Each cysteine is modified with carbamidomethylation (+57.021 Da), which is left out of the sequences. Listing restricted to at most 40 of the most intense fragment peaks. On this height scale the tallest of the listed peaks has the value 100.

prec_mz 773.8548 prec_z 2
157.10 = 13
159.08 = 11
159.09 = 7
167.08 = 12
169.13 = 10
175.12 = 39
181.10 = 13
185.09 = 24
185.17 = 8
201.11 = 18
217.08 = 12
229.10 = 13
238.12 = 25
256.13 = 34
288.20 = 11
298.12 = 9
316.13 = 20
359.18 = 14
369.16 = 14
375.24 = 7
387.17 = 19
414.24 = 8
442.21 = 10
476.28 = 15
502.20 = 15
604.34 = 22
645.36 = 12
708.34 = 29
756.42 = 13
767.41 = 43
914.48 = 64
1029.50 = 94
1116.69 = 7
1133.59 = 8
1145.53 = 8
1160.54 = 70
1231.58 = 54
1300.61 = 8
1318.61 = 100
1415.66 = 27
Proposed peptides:
#1 MPSAMDFYQTSLR: 0.99
Precursor mass error: -0.3 ppm; Explained intensity: 88%; Cleavages seen: 12 of 12; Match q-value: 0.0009; Measured neutral mass: 1545.695 Da; Order not shown by the fragments: none
Assigned peaks:
* 1318.61 = y11
* 1029.50 = y8
* 1160.54 = y9
* 914.48 = y7
* 1231.58 = y10
* 767.41 = y6
* 175.12 = y1
* 256.13 = int. PSA
* 708.34 = y12++
* 1415.66 = y12
* 238.12 = int. PSA-H2O
* 185.09 = int. PS
* 604.34 = y5
* 316.13 = b3
* 387.17 = b4
* 201.11 = a2
* 476.28 = y4
* 502.20 = int. PSAMD
* 359.18 = a4
* 369.16 = b4-H2O
* 157.10 = int. PS-CO
* 229.10 = b2
* 167.08 = int. PS-H2O
* 288.20 = y2
* 159.08 = int. SA
* 298.12 = b3-H2O
* 1300.61 = y11-H2O
* 375.24 = y3

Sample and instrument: The sample is from Bombyx mori. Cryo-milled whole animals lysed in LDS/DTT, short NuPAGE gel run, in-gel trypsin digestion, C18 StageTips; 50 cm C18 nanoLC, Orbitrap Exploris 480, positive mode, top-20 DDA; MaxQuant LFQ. Sample details: material: whole animal; time: pupa, day 3 post-pupation; stage: pupa. Peptides were generated by digestion with trypsin. Acquisition details: instrument Orbitrap Exploris 480, fragmentation HCD.